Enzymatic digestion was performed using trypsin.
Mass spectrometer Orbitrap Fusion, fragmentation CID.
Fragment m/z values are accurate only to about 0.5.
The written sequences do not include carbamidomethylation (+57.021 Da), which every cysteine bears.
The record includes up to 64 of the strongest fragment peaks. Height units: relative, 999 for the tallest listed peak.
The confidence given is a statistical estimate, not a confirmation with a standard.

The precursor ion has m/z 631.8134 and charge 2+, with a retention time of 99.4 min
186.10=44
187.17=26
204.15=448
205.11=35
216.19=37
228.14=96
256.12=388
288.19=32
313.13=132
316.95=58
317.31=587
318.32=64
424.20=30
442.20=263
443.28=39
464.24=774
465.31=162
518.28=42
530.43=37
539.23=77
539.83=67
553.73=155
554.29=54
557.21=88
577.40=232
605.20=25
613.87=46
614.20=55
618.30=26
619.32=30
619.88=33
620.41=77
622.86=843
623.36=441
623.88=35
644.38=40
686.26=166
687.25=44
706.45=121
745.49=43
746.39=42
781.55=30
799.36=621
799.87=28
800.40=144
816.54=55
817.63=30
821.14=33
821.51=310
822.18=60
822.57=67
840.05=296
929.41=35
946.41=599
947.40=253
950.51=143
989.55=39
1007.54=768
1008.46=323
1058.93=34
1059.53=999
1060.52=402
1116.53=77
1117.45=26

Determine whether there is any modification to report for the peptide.
Yes, namely formylation on the N-terminus.

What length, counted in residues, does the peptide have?
Residues: 11.

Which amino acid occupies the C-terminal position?
K (lysine).

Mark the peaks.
{"y(2)": 204.15, "y(3)": 317.31, "y(4)": 464.24, "y(5)": 577.40, "y(6)": 706.45, "y(7)": 821.51, "y(8)": 950.51, "y(9)": 1007.54, "y(10)²⁺": 553.73, "b(2)": 256.12, "b(3)": 313.13, "b(4)": 442.20, "b(5)": 557.21, "b(6)": 686.26, "b(7)": 799.36, "b(8)": 946.41, "b(9)": 1059.53, "b(10)": 1116.53, "y(2)-H2O": 186.10, "y(9)-H2O": 989.55, "b(4)-H2O": 424.20, "b(5)-H2O": 539.23, "b(8)-NH3": 929.41, "a(2)": 228.14, "precursor-H2O²⁺": 622.86, "b(4)+i": 443.28, "y(4)+i": 465.31, "b(6)+i": 687.25, "b(8)+i": 947.40, "y(9)+i": 1008.46, "b(9)+i": 1060.52, "b(10)+i": 1117.45}

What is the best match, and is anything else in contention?
[Formyl]-QVGEDELFLGK
Estimated confidence: 90%

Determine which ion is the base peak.
The ion observed at m/z 1059.53 is b(9). It represents the first 9 residues (QVGEDELFL), charge 1+.

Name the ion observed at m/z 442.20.
m/z 442.20 is labelled b(4), which refers to the first 4 residues (QVGE), charge 1+.

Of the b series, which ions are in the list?
b2, b3, b4, b5, b6, b7, b8, b9 and b10.